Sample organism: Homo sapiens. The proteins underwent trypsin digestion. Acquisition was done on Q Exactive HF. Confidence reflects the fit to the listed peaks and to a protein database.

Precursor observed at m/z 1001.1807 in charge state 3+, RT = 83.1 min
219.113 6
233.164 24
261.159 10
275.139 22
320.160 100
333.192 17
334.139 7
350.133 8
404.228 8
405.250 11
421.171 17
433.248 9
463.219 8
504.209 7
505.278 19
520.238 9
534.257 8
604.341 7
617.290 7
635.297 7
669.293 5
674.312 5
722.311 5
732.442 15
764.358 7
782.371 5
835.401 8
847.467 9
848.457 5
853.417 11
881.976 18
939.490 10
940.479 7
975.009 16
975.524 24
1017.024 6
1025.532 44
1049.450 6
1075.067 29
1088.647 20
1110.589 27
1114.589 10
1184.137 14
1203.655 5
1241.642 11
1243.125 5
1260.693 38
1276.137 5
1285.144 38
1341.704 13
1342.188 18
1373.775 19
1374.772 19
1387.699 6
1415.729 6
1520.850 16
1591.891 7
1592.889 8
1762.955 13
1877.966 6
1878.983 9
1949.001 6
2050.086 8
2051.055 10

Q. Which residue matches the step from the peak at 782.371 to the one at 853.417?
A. The observed gap, 71.046, agrees with the residue mass of alanine (A), 71.037.

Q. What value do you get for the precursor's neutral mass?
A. 3000.520 Da, where the mass equals 3 times (m/z − 1.00728).

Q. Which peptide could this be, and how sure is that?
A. TAFISDFAVTADGNAFIGDIKDKVTAWK
Assignment confidence: 0.99

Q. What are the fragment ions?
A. 320.160 (b3), 1025.532 (y19++), 1260.693 (y11), 1285.144 (y24++), 1075.067 (y20++), 1110.589 (y21++), 233.164 (int. FI-CO), 1088.647 (y9), 1374.772 (y12 M+1), 505.278 (y4), 1373.775 (y12), 881.976 (y16++), 421.171 (int. SDFA), 333.192 (y2), 975.009 (y18++), 1520.850 (y13), 732.442 (y6), 1184.137 (y22++), 1762.955 (y16), 1341.704 (y25++), 1241.642 (y23++), 405.250 (a4), 853.417 (b8), 261.159 (int. FI), 939.490 (y17++), 1878.983 (y17 M+1), 433.248 (b4), 847.467 (y7), 2050.086 (y19), 350.133 (int. SDF), 1592.889 (y14 M+1), 404.228 (y3), 463.219 (int. FISD), 835.401 (b8-H2O), 635.297 (b6), 1591.891 (y14), 334.139 (int. DFA), 617.290 (b6-H2O), 604.341 (y5), 764.358 (b7-H2O), 1017.024 (y19-NH3++), 1877.966 (y17), 1949.001 (y18), 219.113 (int. AF), 782.371 (b7), 1276.137 (y24-H2O++), 1203.655 (y10)